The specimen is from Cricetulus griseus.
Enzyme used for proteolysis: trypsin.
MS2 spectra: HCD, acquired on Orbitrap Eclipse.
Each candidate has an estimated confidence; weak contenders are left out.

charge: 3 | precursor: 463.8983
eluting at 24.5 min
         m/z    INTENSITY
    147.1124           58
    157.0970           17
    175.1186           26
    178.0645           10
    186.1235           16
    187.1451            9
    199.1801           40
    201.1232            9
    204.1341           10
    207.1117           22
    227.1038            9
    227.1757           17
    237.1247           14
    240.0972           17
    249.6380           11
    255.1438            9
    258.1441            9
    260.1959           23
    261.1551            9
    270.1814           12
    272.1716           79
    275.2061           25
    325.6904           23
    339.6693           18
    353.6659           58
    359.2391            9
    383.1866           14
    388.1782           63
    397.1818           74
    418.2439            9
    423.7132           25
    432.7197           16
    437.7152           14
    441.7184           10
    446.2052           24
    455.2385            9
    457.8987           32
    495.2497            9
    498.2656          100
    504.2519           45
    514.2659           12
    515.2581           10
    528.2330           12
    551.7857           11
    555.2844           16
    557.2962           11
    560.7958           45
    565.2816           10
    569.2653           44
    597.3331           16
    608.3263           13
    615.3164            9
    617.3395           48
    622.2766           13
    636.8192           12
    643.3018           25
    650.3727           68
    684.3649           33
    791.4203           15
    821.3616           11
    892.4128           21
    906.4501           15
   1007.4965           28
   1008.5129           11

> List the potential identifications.
#1 DRAPEHSVPEPR (99%)

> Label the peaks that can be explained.
y1 +R (175.1186), y2 +P (272.1716), y4 +PE (498.2656), y4(2+) (249.6380), y5 +V (597.3331), y6 +S (684.3649), b5 (569.2653), b6(2+) +H (353.6659), b7(2+) +S (397.1818), y2-NH3 (255.1438), y9-H2O(2+) (515.2581), b7-H2O(2+) (388.1782), b8-H2O(2+) (437.7152), prec-H2O(3+) (457.8987)
Further peaks fit a co-eluting peptide: GVLLTDGSEKDKK (3+), giving y1 (147.1124), b2 (157.0970), b3 (270.1814), y2 (275.2061), y7 (791.4203), y8 (906.4501), y9 (1007.4965)